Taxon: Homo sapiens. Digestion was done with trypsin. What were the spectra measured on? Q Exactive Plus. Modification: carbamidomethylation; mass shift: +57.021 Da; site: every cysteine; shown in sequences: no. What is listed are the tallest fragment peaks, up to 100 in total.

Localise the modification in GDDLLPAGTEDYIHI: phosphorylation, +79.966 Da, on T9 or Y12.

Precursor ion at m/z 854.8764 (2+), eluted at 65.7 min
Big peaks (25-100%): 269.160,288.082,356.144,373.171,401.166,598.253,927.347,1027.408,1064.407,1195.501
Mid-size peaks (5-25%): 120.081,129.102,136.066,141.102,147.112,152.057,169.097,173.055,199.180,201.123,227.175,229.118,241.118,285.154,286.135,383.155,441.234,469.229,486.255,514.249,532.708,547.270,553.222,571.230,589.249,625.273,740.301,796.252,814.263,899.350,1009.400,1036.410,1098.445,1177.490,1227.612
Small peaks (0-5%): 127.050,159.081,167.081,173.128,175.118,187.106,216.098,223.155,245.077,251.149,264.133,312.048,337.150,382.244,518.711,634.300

Answer: Y12 (GDDLLPAGTEDY[+79.9663]IHI). ion(s): y4 at 625.273 and y5 at 740.301 | fits: Y12 | does not fit: T9.

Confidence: 99%
Peaks accounted for: internal-PA-CO (141.102), internal-PA (169.097), b2 (173.055), internal-LL-CO (199.180), internal-DL-CO (201.123), internal-LL (227.175), internal-DL (229.118), internal-ED (245.077), y2-H2O (251.149), y2 (269.160), b3 (288.082), a4 (373.171), y3 (382.244), b4-H2O (383.155), b4 (401.166), a5 (486.255), b5 (514.249), internal-PAGTED (571.230), y10-H2O 2+ (589.249), y10 2+ (598.253), y4 (625.273), y5 (740.301), y8-H2O (1009.400), y8 (1027.408), y9 (1098.445), y10-H2O (1177.490), y10 (1195.501)